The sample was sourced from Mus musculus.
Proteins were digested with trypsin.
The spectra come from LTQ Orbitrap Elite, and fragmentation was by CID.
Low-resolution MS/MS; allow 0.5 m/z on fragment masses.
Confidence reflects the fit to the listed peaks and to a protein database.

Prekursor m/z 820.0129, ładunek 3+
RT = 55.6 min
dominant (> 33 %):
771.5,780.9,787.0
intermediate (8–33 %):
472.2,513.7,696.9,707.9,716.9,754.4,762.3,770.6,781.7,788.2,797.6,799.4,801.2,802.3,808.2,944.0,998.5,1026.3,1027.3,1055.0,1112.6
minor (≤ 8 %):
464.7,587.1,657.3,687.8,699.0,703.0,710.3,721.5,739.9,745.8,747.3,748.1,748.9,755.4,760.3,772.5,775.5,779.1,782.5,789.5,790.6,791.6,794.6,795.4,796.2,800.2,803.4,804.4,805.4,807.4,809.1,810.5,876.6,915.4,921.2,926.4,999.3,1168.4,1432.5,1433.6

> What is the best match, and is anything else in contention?
SFDLGSPKPGDETTPQGDS(+79.97)ADEK
Confidence: firm, 98%

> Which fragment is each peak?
{"801.2": "y7", "1026.3": "y9", "513.7": "y9++", "926.4": "y17++", "998.5": "y19++", "1055.0": "y20++", "1112.6": "y21++", "1432.5": "b14", "716.9": "b14++", "915.4": "b18++", "464.7": "y9-H3PO4++", "687.8": "y13-H3PO4++", "921.2": "y18-H3PO4++", "707.9": "b14-H2O++", "787.0": "p-H3PO4+++", "1027.3": "y9 isotope", "1433.6": "b14 isotope"}

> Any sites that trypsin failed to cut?
None present.